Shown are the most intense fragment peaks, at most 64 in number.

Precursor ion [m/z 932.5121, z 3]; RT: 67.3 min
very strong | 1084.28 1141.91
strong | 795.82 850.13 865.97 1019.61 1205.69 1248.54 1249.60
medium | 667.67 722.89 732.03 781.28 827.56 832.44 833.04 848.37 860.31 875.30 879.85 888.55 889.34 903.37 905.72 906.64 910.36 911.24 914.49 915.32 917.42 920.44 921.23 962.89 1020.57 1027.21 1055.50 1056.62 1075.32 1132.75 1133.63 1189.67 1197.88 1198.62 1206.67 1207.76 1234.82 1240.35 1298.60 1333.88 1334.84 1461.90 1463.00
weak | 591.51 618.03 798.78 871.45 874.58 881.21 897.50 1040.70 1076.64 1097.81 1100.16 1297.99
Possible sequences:
* SLVTLDGGKLIHVQKWN[Deamidated]GQETTLTR (85%)
* something unlisted (15%)
Calculated mass: 2794.4977 Da
Matched intensity: 61%
Bond coverage: 14 of 24
Source protein: Fatty acid-binding protein, heart (Fabp3, P11404)
Protein positions: 83-107
Measured neutral mass: 2794.514 Da
Order taken from the database: S1-L2, W16-N17, G18-E20, T21-R25
Ion assignments: 591.51 (y5); 618.03 (b12++); 667.67 (b13++); 781.28 (y13++); 795.82 (b15++); 833.04 (y22+++); 850.13 (y14++); 865.97 (y23+++); 871.45 (b9); 879.85 (b16-H2O++); 905.72 (y8); 962.89 (y16++); 1027.21 (y17++); 1075.32 (y19-H2O++); 1084.28 (y19++); 1097.81 (b11); 1132.75 (y20-H2O++); 1141.91 (y20++); 1198.62 (y21++); 1234.82 (b12); 1248.54 (y22++); 1298.60 (y23++); 1333.88 (b13); 1461.90 (b14); 1463.00 (b14 iso1)

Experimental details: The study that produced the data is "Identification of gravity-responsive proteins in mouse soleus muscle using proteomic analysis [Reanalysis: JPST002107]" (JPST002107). The sample was prepared from Mus musculus. Soleus muscle proteins, apparently split into soluble and insoluble fractions, tryptic digestion, LC-MS/MS data-dependent acquisition on LTQ Orbitrap Elite; Mascot search against UniProt, 1% FDR; label-free quantification in Progenesis. Digestion of the proteins employed trypsin. MS/MS on LTQ Orbitrap Elite, fragmentation by CID. Fragments were measured at unit resolution, so match them within 0.5 m/z.